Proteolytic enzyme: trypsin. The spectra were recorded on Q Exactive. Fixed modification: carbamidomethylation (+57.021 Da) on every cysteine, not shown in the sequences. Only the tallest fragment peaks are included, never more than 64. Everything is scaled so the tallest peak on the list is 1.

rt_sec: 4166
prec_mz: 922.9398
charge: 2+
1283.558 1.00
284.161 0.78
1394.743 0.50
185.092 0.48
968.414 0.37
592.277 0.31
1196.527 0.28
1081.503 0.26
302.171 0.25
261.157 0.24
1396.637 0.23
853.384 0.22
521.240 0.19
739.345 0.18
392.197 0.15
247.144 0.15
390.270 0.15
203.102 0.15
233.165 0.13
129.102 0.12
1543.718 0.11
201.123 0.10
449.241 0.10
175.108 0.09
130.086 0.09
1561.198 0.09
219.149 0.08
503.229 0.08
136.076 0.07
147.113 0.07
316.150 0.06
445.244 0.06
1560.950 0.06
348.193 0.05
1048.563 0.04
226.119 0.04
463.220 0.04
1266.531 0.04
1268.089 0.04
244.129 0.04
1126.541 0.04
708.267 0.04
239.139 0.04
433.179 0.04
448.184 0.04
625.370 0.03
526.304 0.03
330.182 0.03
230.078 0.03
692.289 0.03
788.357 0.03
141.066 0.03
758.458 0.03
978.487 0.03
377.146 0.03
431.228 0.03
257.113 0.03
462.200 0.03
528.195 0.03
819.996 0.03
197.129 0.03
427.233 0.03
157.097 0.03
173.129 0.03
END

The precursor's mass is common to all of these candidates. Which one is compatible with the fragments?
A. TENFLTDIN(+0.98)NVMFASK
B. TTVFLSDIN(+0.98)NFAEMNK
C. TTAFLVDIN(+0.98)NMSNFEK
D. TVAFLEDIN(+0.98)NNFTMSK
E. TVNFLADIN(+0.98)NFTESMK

Result: B, TTVFLSDIN(+0.98)NFAEMNK.

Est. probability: 0.95
Annotation: y1 = 147.113, y2 = 261.157, y3 = 392.197, y4 = 521.240, y5 = 592.277, y6 = 739.345, y7 = 853.384, y8 = 968.414, y9 = 1081.503, y10 = 1196.527, y11 = 1283.558, y12 = 1396.637, y13 = 1543.718, b2 = 203.102, b3 = 302.171, b4 = 449.241, y1-18 = 129.102, y1-17 = 130.086, y2-17 = 244.129, y4-18 = 503.229, y11-17 = 1266.531, b2-18 = 185.092, b3-18 = 284.161, b4-18 = 431.228, a2 = 175.108, internal TV-28 = 173.129, internal TV = 201.123, internal VF-28 = 219.149, internal N(+0.98)N = 230.078, internal VF = 247.144, internal LSD = 316.150, internal TVF-18 = 330.182, internal TVF = 348.193, internal N(+0.98)NF = 377.146, internal N(+0.98)NFA = 448.184, internal NFAE = 462.200, internal FLSD = 463.220